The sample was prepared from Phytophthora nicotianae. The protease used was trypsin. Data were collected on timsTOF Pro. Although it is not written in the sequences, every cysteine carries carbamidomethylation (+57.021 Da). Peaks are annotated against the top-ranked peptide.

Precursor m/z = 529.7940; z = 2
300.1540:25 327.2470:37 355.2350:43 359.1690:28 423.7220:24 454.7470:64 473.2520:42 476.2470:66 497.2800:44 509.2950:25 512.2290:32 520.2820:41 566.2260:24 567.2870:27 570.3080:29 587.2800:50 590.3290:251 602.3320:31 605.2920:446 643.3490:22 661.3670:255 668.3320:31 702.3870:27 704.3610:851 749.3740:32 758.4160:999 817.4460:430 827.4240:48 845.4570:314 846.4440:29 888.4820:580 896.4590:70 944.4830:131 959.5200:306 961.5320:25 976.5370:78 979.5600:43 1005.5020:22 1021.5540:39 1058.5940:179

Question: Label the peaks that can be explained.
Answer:
476.2470	y4
605.2920	y5
704.3610	y6
817.4460	y7
888.4820	y8
959.5200	y9
355.2350	b4
587.2800	y5-H2O
1058.5940	precursor

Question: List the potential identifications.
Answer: VAALVETEAR
How sure: 99%

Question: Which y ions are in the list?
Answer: y4, y5, y6, y7, y8 and y9.

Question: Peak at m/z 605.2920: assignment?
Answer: m/z 605.2920 is y5: the last 5 residues (ETEAR), charge 1+.

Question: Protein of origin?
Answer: Uncharacterized protein (L915_20099, W2FSJ9), residues 54 to 63; it is shared, with other genes numbering 1.